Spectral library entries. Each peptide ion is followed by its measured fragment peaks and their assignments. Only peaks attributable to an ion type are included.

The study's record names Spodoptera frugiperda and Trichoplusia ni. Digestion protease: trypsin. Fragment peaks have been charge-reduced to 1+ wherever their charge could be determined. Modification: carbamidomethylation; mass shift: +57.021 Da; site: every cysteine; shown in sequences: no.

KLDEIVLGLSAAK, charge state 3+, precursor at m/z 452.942
129.10 5 y1-H2O
147.11 6 y1
218.15 8 y2
289.19 5 y3
329.18 7 int GLSA
358.16 8 int LDE
376.22 34 y4
486.26 26 b4
489.31 7 y5
546.33 100 y6
571.35 18 a5
581.33 5 b5-H2O
599.34 71 b5
659.41 58 y7
698.41 54 b6
Posterior probability: 99%

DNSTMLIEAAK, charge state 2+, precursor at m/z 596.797
129.10 13 y1-H2O
147.11 25 y1
202.08 26 a2
212.07 22 b2-H2O
213.05 28 b2-NH3
218.15 23 y2
230.08 84 b2
289.19 56 y3
299.10 23 b3-H2O
314.17 11 int IEA
317.11 19 b3
346.18 9 int TML
400.15 14 b4-H2O
400.22 17 y4-H2O
418.23 81 y4
433.21 10 int STML
531.31 100 y5
644.40 55 y6
775.44 33 y7
876.49 13 y8
963.52 15 y9
Posterior probability: 99%

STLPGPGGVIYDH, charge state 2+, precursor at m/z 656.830
136.08 2 imm(Y)
155.08 6 int PG
156.08 11 y1
171.08 6 b2-H2O
189.09 5 b2
212.10 3 int GPG
271.10 3 y2
284.16 10 b3-H2O
311.17 5 int PGGV
434.17 11 y3
457.72 3 y9 2+
547.25 7 y4
703.35 6 y6
760.37 5 y7
857.42 51 y8
914.44 22 y9
1011.49 100 y10
Posterior probability: 99%

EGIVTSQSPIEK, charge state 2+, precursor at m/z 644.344
129.10 2 y1-H2O
169.06 4 b2-H2O
173.13 2 int VT-CO
187.07 20 b2
201.12 4 int VT
258.14 4 y2-H2O
272.16 5 a3
276.15 3 y2
282.15 5 b3-H2O
300.16 22 b3
381.21 3 b4-H2O
486.29 27 y4
573.33 15 y5
701.38 7 y6
788.42 45 y7
889.46 100 y8
988.53 50 y9
Posterior probability: 99%